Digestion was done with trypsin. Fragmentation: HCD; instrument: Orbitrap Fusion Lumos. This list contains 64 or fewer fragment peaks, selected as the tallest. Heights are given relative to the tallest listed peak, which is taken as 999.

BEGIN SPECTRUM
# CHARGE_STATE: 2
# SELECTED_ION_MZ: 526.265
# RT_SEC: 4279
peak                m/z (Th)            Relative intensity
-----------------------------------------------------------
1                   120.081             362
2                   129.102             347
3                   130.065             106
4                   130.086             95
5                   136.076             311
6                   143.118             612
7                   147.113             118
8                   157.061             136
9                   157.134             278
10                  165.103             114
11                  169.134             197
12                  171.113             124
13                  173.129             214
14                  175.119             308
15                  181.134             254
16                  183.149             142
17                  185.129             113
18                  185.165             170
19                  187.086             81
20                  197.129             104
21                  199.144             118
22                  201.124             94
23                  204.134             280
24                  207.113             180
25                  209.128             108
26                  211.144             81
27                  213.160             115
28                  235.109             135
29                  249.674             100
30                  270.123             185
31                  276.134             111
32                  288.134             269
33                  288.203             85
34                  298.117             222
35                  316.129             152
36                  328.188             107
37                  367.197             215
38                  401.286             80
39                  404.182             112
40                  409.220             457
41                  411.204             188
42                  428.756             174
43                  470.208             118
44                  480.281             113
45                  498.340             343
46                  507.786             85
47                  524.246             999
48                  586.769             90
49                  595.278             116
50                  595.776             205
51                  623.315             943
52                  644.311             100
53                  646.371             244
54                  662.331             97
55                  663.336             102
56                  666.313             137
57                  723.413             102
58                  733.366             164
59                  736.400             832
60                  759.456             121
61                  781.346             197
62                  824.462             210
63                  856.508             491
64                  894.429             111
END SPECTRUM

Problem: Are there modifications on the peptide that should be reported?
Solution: None to report.

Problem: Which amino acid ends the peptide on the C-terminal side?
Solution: Arginine, R.

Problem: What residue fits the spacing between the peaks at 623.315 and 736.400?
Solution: The gap equals 113.085 and corresponds to leucine or isoleucine (L/I), which has a residue mass of 113.084.

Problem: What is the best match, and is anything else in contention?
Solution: EWLVDAYR
Posterior probability: 0.99

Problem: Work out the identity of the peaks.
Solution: 136.076 -> immonium Y, 175.119 -> y1, 288.134 -> a2, 298.117 -> b2-18, 316.129 -> b2, 328.188 -> int. LVD, 409.220 -> y3, 411.204 -> b3-18, 524.246 -> y4, 623.315 -> y5, 736.400 -> y6

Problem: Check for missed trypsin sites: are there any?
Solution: Zero missed sites.

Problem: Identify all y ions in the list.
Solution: y1, y3, y4, y5 and y6.